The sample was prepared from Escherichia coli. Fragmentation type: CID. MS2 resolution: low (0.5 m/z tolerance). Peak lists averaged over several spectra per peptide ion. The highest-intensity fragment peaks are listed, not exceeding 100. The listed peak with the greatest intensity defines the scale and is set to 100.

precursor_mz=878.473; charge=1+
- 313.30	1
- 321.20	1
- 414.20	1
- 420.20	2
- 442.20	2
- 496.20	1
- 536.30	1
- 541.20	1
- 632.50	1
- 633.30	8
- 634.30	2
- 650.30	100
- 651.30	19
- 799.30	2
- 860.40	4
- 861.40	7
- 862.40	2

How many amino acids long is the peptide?
Length: 7 residues.

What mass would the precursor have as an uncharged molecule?
A neutral mass of 877.466 Da follows from (m/z − 1.00728) × 1.

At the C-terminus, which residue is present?
R (arginine).

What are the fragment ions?
650.30 y5, 860.40 parent-H2O, 651.30 y5 M+1

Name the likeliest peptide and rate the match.
LDNVVYR
Confidence: 99%

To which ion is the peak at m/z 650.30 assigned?
The identity of the m/z 650.30 peak is y5: the last 5 residues (NVVYR), charge 1+.

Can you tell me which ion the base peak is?
The m/z 650.30 peak is y5, meaning the last 5 residues (NVVYR), charge 1+.

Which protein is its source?
Small ribosomal subunit protein uS4 (rpsD, P0A7V8), residues 98 to 104.

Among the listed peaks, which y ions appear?
y5.